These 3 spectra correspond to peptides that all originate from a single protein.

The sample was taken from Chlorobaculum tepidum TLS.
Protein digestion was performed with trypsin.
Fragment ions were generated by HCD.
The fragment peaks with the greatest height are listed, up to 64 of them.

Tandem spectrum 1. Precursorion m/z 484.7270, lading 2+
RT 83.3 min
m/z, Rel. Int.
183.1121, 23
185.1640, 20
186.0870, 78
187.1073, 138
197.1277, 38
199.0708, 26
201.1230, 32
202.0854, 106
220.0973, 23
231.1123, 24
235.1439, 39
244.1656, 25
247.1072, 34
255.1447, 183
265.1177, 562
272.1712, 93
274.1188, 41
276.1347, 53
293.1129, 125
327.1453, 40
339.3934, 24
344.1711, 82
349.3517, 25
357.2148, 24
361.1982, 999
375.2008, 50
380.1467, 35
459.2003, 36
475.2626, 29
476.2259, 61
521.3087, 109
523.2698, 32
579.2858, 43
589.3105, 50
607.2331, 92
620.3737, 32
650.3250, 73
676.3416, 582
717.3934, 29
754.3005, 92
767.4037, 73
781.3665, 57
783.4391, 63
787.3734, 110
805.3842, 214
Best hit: YESLDWR
Confidence in the match: high, 99%
Fragment annotation: internal SL-H2O at 183.11, internal SL at 201.12, a2 at 265.12, b2 at 293.11, y2-NH3 at 344.17, y2 at 361.20, b3 at 380.15, y3-NH3 at 459.20, y3 at 476.23, y4 at 589.31, y5 at 676.34, y6-H2O at 787.37, y6 at 805.38

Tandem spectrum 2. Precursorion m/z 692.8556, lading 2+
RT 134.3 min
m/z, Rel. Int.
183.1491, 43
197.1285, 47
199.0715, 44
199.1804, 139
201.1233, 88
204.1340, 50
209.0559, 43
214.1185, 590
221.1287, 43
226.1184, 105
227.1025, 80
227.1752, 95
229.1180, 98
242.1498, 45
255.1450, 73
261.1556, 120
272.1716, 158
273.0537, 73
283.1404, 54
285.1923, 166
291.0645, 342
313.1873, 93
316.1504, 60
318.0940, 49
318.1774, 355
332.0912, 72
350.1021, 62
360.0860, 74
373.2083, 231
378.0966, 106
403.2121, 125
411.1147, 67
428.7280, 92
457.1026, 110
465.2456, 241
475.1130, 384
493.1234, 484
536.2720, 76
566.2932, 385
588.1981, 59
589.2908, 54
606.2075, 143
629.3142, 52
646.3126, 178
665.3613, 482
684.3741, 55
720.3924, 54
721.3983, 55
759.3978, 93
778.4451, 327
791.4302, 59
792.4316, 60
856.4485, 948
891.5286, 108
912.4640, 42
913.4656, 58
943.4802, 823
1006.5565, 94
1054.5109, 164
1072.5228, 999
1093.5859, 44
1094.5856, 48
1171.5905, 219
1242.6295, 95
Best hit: AAAVESPLGWMPR
Confidence in the match: high, 99%
Fragment annotation: internal VE-CO at 201.12, b3 at 214.12, internal VE at 229.12, internal AAV at 242.15, y2-NH3 at 255.15, y2 at 272.17, a4 at 285.19, b4 at 313.19, internal VES at 316.15, y3 at 403.21, y7++ at 428.73, y4 at 589.29, y5 at 646.31, y6 at 759.40, y7 at 856.45, y8 at 943.48, y9-H2O at 1054.51, y9 at 1072.52, y10 at 1171.59, y11 at 1242.63

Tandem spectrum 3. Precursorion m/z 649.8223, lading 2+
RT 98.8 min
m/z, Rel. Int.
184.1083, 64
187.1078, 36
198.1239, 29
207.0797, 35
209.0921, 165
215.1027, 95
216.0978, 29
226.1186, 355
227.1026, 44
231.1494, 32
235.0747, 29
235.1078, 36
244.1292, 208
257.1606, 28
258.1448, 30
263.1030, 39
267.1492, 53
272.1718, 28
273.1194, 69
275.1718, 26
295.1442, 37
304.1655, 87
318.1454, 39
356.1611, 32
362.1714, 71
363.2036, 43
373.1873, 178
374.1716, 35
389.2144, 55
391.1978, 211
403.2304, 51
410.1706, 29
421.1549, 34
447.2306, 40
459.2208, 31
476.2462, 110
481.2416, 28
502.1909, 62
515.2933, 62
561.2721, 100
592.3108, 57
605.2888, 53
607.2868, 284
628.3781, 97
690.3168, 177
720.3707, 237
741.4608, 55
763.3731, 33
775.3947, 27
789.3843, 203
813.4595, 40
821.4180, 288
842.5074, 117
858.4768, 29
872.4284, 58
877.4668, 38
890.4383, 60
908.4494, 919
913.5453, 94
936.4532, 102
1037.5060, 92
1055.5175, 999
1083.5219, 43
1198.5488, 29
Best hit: DKFSTLMSVDR
Confidence in the match: high, 99%
Fragment annotation: internal SV at 187.11, b2-H2O at 226.12, b2-NH3 at 227.10, internal FS at 235.11, b2 at 244.13, y2-NH3 at 273.12, y5-H2O++ at 295.14, internal MSV at 318.15, a3 at 363.20, b3-H2O at 373.19, b3-NH3 at 374.17, y3 at 389.21, b3 at 391.20, y4-NH3 at 459.22, y4 at 476.25, b5-H2O at 561.27, y10++ at 592.31, y5 at 607.29, y6 at 720.37, y7 at 821.42, y8-H2O at 890.44, y8 at 908.45, y9-H2O at 1037.51, y9 at 1055.52
Looks chimeric with: VDFFVENGTNR, charge 2, m/z 649.31; its peaks: b2 at 215.10, b3 at 362.17, y4 at 447.23, y6 at 690.32, y7 at 789.38, y8 at 936.45, y9 at 1083.52, y10 at 1198.55

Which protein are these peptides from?
Phosphoenolpyruvate carboxykinase [GTP] (pckG, Q8KAD1).

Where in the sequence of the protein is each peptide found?
AAAVESPLGWMPR (530-542), YESLDWR (543-549), DKFSTLMSVDR (557-567).

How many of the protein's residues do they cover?
Coverage 5% (31/621 residues).